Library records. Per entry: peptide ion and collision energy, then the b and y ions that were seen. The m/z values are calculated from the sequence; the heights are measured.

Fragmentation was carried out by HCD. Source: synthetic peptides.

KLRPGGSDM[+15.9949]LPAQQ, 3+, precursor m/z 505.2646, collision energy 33
147.076 ... 95 y1
242.186 ... 1 b2
275.135 ... 6 y2
305.195 ... 1 b6(2+)
346.172 ... 1 y3
398.287 ... 4 b3
406.225 ... 11 b8(2+)
443.225 ... 6 y4
479.742 ... 69 b9(2+)
536.284 ... 100 b10(2+)
556.309 ... 1 y5
584.811 ... 14 b11(2+)
609.383 ... 1 b6
620.329 ... 29 b12(2+)
684.359 ... 15 b13(2+)
696.415 ... 1 b7
811.442 ... 5 b8
958.477 ... 7 b9
1071.562 ... 11 b10
1239.651 ... 1 b12

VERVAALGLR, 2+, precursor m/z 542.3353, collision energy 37
175.119 ... 100 y1
229.118 ... 29 b2
288.203 ... 3 y2
345.224 ... 10 y3
385.219 ... 31 b3
398.737 ... 2 b8(2+)
428.280 ... 76 y8(2+)
458.309 ... 17 y4
484.288 ... 6 b4
492.801 ... 13 y9(2+)
529.346 ... 29 y5
555.325 ... 7 b5
600.383 ... 77 y6
626.362 ... 30 b6
699.451 ... 74 y7
739.446 ... 21 b7
796.468 ... 81 b8
909.552 ... 24 b9

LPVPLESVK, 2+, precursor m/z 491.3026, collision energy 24
147.113 ... 2 y1
211.144 ... 31 b2
246.181 ... 1 y2
288.174 ... 1 y5(2+)
310.213 ... 24 b3
333.213 ... 2 y3
336.700 ... 8 y6(2+)
386.234 ... 9 y7(2+)
407.265 ... 1 b4
434.761 ... 78 y8(2+)
462.256 ... 1 y4
520.349 ... 1 b5
575.340 ... 2 y5
649.392 ... 1 b6
672.393 ... 100 y6
736.424 ... 1 b7
771.461 ... 24 y7
835.492 ... 1 b8
868.514 ... 16 y8

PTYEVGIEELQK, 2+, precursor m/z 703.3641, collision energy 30
147.113 ... 15 y1
199.108 ... 52 b2
275.171 ... 16 y2
362.171 ... 15 b3
388.255 ... 14 y3
458.261 ... 2 y8(2+)
491.214 ... 67 b4
517.298 ... 16 y4
590.282 ... 28 b5
604.314 ... 2 y10(2+)
646.341 ... 28 y5
647.304 ... 11 b6
759.425 ... 13 y6
760.388 ... 9 b7
816.446 ... 100 y7
889.430 ... 7 b8
915.515 ... 56 y8
1018.473 ... 9 b9
1044.557 ... 33 y9
1207.620 ... 56 y10
1259.615 ... 2 b11
1308.668 ... 27 y11

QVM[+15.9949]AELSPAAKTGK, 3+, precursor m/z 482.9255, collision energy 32
147.113 ... 34 y1
204.134 ... 9 y2
228.134 ... 7 b2
305.182 ... 8 y3
336.706 ... 100 y7(2+)
375.170 ... 3 b3
380.222 ... 17 y8(2+)
433.277 ... 8 y4
436.764 ... 6 y9(2+)
446.207 ... 4 b4
504.314 ... 20 y5
536.803 ... 8 y11(2+)
575.249 ... 15 b5
575.351 ... 25 y6
610.321 ... 14 y12(2+)
672.404 ... 77 y7
688.333 ... 14 b6
759.436 ... 19 y8
872.520 ... 6 y9

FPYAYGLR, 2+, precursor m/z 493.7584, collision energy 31
175.119 ... 6 y1
245.128 ... 14 b2
288.203 ... 1 y2
345.224 ... 9 y3
371.698 ... 1 y6(2+)
408.192 ... 3 b3
420.224 ... 74 y7(2+)
479.229 ... 2 b4
508.288 ... 28 y4
579.325 ... 73 y5
742.388 ... 100 y6
839.441 ... 28 y7

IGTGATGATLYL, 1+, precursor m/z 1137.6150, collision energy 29
171.113 ... 3 b2
272.160 ... 8 b3
295.165 ... 35 y2
329.182 ... 7 b4
400.219 ... 51 b5
501.267 ... 41 b6
558.288 ... 21 b7
629.325 ... 73 b8
730.373 ... 100 b9
738.403 ... 22 y7
843.457 ... 85 b10
967.509 ... 5 y10
1006.520 ... 41 b11
1024.531 ... 9 y11